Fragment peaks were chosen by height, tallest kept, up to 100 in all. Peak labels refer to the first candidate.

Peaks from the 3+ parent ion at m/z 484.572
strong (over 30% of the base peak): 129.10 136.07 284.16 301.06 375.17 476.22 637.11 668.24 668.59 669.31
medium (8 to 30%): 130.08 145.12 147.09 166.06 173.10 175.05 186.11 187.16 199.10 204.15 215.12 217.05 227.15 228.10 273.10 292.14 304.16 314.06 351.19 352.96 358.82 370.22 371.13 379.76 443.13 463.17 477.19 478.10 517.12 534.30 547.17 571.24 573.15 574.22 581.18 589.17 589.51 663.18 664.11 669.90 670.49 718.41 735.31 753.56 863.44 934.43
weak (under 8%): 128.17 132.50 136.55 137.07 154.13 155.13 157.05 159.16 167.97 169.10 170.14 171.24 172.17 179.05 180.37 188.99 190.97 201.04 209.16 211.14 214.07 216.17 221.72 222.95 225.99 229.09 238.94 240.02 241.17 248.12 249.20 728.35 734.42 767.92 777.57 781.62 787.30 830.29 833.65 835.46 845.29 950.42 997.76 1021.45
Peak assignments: 136.07 (Imm-Y), 157.05 (y1-H2O), 175.05 (y1), 292.14 (b2), 304.16 (y2), 358.82 (b6-H2O(2+)), 375.17 (y3), 476.22 (y4), 477.19 (y4 13C), 589.17 (y5), 718.41 (y6), 734.42 (b6), 863.44 (b7), 934.43 (y8)
First choice: YKPESEELTAER
P(correct): 0.98
Modified residues: none; Elemental formula: C62H98N16O24; Calculated monoisotopic mass: 1450.6940 Da; Share of listed intensity explained: 25%; Backbone bonds with an ion: 8 of 11; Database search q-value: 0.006; Measured neutral mass: 1450.694 Da

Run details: Proteolytic enzyme: trypsin. Note that the instrument was Orbitrap Fusion. Expect fragment mass errors of up to 0.5 m/z.